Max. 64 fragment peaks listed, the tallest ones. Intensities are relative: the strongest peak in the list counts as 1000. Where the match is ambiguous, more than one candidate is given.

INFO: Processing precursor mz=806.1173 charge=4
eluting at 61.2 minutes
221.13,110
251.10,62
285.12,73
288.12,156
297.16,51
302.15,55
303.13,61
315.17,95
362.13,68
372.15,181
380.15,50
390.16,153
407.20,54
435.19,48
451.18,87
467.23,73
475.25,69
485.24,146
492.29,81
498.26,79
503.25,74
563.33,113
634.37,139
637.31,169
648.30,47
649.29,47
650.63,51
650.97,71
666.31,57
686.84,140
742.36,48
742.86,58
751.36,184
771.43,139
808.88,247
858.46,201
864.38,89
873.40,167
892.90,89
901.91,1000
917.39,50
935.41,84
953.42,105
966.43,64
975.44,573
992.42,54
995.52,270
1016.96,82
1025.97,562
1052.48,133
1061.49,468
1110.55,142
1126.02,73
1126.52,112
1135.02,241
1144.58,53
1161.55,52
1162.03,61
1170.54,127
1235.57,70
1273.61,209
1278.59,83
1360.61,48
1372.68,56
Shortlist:
1. STNSLYSEAFATFGEDEVYDHSHAAGFIR: firm, 99%
PTMs: none
Elemental formula: C143H201N37O49
Precursor error: +0.8 ppm
Explained intensity: 93%
Bond coverage: 22 of 28
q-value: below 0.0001
Protein's organism: Photorhabdus laumondii
Neutral mass: 3220.440 Da
Ion assignments:
internal YS 251.10
b3-H2O 285.12
internal SEA 288.12
internal NSL-H2O 297.16
b3 303.13
internal NSL 315.17
internal YSE-H2O 362.13
b4-H2O 372.15
internal YSE 380.15
b4 390.16
internal SEAF 435.19
internal YSEA 451.18
internal FATF 467.23
a5 475.25
b5-H2O 485.24
y4 492.29
y9++ 498.26
b5 503.25
y5 563.33
y6 634.37
y11++ 637.31
b6-H2O 648.30
b6-NH3 649.29
y17+++ 650.63
y17+++ M+1 650.97
b6 666.31
y12++ 686.84
y13-H2O++ 742.36
y13-H2O++ M+1 742.86
y13++ 751.36
y7 771.43
y14++ 808.88
y8 858.46
y15++ 873.40
y16-H2O++ 892.90
y16++ 901.91
b9-H2O 935.41
b9 953.42
y17-H2O++ 966.43
y17++ 975.44
y9 995.52
y18-H2O++ 1016.96
y18++ 1025.97
y19-H2O++ 1052.48
y19++ 1061.49
y10 1110.55
y20-H2O++ 1126.02
y20-NH3++ 1126.52
y20++ 1135.02
y21-NH3++ 1162.03
y21++ 1170.54
y11 1273.61
y23++ 1278.59
y12 1372.68

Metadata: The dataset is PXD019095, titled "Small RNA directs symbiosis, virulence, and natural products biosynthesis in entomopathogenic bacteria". Source species: Photorhabdus laumondii. The digesting enzyme was trypsin. Acquisition was done on Q Exactive.